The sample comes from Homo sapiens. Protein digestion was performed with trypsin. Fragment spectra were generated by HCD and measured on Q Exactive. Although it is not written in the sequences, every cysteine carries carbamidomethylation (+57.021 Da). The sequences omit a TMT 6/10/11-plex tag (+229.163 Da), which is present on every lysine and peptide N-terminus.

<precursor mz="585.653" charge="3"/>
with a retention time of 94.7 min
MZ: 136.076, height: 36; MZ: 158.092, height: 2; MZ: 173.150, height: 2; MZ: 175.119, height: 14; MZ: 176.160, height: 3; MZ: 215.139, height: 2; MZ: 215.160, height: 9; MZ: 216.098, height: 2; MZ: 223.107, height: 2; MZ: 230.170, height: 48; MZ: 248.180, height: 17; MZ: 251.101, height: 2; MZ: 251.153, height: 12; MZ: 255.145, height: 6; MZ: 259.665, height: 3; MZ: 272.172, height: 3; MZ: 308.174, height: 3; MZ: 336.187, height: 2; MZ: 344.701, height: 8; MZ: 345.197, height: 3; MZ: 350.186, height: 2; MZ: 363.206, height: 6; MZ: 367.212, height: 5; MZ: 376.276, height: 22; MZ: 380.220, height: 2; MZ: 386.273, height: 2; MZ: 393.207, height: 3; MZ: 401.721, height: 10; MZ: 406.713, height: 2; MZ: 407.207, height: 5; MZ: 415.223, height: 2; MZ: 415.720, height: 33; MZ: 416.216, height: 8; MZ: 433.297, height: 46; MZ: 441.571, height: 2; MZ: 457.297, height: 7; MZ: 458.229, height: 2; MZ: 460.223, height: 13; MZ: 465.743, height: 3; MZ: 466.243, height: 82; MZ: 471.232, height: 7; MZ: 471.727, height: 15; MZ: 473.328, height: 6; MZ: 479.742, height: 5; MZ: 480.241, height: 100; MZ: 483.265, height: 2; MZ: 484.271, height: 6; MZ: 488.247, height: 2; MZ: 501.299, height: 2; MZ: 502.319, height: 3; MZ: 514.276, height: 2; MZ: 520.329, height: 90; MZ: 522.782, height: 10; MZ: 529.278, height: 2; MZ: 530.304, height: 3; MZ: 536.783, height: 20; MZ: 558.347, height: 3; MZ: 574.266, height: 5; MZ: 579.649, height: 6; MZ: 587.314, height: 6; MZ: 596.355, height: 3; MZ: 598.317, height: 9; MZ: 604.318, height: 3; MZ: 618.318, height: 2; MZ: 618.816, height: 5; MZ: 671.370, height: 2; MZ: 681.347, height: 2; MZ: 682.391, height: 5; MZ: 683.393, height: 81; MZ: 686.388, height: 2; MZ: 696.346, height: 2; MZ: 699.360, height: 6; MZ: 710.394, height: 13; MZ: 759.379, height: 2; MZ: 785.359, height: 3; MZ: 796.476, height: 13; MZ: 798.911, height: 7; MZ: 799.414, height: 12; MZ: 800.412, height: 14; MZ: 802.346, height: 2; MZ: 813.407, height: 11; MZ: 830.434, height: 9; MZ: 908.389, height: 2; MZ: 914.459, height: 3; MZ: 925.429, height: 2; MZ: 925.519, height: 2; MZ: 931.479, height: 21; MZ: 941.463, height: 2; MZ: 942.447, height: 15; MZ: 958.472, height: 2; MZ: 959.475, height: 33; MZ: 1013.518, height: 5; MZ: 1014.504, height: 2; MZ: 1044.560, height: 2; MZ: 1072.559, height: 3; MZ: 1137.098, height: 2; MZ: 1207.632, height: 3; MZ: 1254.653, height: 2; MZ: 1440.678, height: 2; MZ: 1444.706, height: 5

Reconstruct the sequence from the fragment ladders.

Precursor (3+) at m/z 585.653: neutral mass 1753.937 Da.

y ions read from the C-terminal end; the starting point is water plus a proton (19.018):
y1 376.276: +357.258 = K(+229.16)
y2 433.297: +57.021 = G
y3 520.329: +87.032 = S
y4 683.393: +163.064 = Y
y5 796.476: +113.083 = L/I
y6 925.519: +129.043 = E
y ion 1254.653: +329.134 = a gap, left open
Difference between MH+ and the last y ion: 500.29 = perhaps D + R, after taking off the terminal +229.16 (order unknown)

Reading from the N-terminal end, the b series starts at a proton (1.007):
b1 386.273: +385.266 = R with the terminal +229.16
b2 501.299: +115.026 = D
b ion 830.434: +329.135 = a gap, left open
b ion 959.475: +129.041 = E
b ion 1072.559: +113.084 = L/I

Putting the steps together: RD{329.135}ELYSGK. This is not a full sequence. L = Leu or Ile.

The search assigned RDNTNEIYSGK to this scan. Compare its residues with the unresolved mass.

Gap 329.135 -> NTN (329.134)
Total: 1753.936 Da calculated, 1753.937 Da from the precursor.

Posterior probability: 0.99
Peak assignments:
* 376.276 = y1
* 433.297 = y2
* 520.329 = y3
* 683.393 = y4
* 796.476 = y5
* 925.519 = y6
* 1254.653 = y9
* 386.273 = b1
* 501.299 = b2
* 251.153 = b2^2+
* 308.174 = b3^2+
* 830.434 = b5
* 415.720 = b5^2+
* 959.475 = b6
* 480.241 = b6^2+
* 1072.559 = b7
* 536.783 = b7^2+
* 618.318 = b8^2+
* 502.319 = y3-H2O
* 484.271 = b2-NH3
* 598.317 = b3-NH3
* 699.360 = b4-NH3
* 350.186 = b4-NH3^2+
* 813.407 = b5-NH3
* 406.713 = b5-H2O^2+
* 407.207 = b5-NH3^2+
* 941.463 = b6-H2O
* 942.447 = b6-NH3
* 471.232 = b6-H2O^2+
* 471.727 = b6-NH3^2+
* 931.479 = a6
* 1044.560 = a7
* 579.649 = prec-H2O^3+
* 216.098 = internal NT
* 223.107 = internal YS-CO
* 251.101 = internal YS
* 136.076 = immonium Y
* 230.170 = intact tag
Likely also present: DDNPNLPR, charge 2, m/z 585.31; its peaks: y1 175.119, y2 272.172, b2 460.223, b3 574.266, y5 596.355, y6 710.394, b5 785.359